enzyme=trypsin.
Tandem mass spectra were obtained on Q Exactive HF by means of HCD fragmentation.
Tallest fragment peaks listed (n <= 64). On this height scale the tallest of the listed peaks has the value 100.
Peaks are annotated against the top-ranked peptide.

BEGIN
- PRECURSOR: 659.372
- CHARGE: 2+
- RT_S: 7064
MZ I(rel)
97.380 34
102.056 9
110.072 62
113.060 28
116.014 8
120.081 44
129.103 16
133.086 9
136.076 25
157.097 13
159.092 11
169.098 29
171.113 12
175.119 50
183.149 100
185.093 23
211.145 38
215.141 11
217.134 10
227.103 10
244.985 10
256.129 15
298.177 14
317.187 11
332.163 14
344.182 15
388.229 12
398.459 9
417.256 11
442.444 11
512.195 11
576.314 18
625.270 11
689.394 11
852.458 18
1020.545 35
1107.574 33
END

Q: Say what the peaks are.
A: 136.08 imm. Y; 157.10 SP-CO internal; 169.10 PA internal; 175.12 y1; 183.15 a2; 185.09 SP internal; 211.15 b2; 215.14 LT internal; 256.13 SPA internal; 298.18 b3; 317.19 y3; 332.16 PAY internal; 388.23 y4; 576.31 y6; 689.39 y7; 852.46 y8; 1020.55 y10; 1107.57 y11

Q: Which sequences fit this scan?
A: PISPAYLTSAAAR - fairly high

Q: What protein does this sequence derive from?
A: Uncharacterized protein (CHLRE_09g392867v5, A0A2K3DCH9), residues 1360 to 1372; it is shared, with other genes numbering 1.